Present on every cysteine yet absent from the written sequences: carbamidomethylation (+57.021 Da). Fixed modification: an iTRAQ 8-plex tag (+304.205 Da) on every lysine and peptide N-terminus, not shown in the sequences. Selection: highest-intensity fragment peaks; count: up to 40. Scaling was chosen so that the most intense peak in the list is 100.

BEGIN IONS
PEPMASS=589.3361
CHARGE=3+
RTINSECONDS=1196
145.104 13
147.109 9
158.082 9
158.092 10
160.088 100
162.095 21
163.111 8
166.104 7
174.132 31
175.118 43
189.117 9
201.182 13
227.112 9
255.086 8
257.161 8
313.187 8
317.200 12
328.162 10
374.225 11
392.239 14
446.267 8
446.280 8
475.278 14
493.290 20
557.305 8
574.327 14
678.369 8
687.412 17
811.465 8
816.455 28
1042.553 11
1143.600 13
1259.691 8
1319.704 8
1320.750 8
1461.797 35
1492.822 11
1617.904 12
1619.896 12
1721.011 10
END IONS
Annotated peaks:
- 175.118: y1 +R
- 446.267: y4 +TAV
- 574.327: y5 +Q
- 687.412: y6 +I
- 816.455: y7 +E
- 392.239: b1 +S
- 493.290: b2 +T
- 1320.750: b9
- 1492.822: b11 +TA
- 158.092: y1-NH3
- 257.161: y2-NH3
- 557.305: y5-NH3
- 1042.553: y9-NH3
- 1143.600: y10-NH3
- 475.278: b2-H2O
Suggested sequence: STITSREIQTAVR - near certain
Mods: only the fixed ones | Chemical formula: C67[13C]7H132N23[15N]O25 | Calculated monoisotopic mass: 1765.0001 Da | Mass error: -7.7 ppm | Explained intensity: 37% | Precursor neutral mass: 1764.986 Da

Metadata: The sample was obtained from Mus musculus. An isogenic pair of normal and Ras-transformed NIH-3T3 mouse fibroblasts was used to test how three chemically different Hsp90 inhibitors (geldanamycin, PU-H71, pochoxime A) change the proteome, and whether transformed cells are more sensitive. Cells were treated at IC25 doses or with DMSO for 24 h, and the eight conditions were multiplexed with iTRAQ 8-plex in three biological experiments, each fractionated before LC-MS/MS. Recorded for this sample: material: cultured fibroblast cells; time: 24 h treatment; medium: DMEM with 10% fetal bovine serum; mixed in run: normal NIH-3T3 and Ras-transformed NIH-3T3 cells treated with vehicle (DMSO), geldanamycin, PU-H71 or pochoxime A. Proteolytic enzyme: trypsin. Data were collected on TripleTOF 5600.